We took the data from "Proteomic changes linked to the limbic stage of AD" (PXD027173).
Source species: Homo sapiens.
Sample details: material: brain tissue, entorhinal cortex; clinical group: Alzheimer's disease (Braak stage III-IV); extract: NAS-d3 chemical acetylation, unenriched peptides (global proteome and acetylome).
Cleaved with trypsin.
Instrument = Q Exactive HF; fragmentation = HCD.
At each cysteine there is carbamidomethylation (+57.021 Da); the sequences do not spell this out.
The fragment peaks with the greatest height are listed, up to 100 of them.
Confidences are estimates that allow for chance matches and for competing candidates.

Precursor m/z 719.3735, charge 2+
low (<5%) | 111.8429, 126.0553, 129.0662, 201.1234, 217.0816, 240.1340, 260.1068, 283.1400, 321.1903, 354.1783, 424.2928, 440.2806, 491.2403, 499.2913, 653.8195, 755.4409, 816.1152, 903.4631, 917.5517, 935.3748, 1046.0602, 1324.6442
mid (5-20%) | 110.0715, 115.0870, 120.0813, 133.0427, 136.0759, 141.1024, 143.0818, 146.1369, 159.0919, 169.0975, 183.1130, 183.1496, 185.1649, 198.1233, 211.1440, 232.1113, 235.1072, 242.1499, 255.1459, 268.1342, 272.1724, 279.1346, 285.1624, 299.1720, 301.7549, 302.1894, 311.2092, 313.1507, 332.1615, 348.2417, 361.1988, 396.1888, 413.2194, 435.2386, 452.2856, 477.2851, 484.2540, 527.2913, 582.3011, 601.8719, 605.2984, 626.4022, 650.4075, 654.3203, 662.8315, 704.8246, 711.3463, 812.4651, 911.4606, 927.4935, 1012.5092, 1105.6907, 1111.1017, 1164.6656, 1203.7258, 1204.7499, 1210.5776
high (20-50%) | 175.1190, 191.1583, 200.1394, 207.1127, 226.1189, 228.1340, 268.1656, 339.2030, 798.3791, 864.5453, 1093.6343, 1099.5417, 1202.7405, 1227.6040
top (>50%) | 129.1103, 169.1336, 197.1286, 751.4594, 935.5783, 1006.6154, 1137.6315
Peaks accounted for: 175.12: y1, 272.17: y2, 435.24: y3, 582.30: y4, 711.35: y5, 798.38: y6, 911.46: y7, 1012.51: y8, 1099.54: y9, 1227.60: y10, 1324.64: y11, 662.83: y11++, 211.14: b2, 339.20: b3, 255.15: y2-NH3, 1210.58: y10-NH3, 605.30: y10-H2O++, 653.82: y11-H2O++, 654.32: y11-NH3++, 321.19: b3-H2O, 183.15: a2, 311.21: a3, 313.15: internal PQS, 120.08: imm F, 136.08: imm Y
Leading candidate: IPQSTLSEFYPR
ID confidence: 99%
Modifications: none; Molecular formula: C66H100N16O20; Calculated mass: 1436.7300 Da; Precursor error: +1.7 ppm; Share of listed intensity explained: 23%; Cleavages seen: 11 of 11; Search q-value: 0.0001; From protein: V-type proton ATPase subunit B, brain isoform (ATP6V1B2, P21281); Protein's organism: Homo sapiens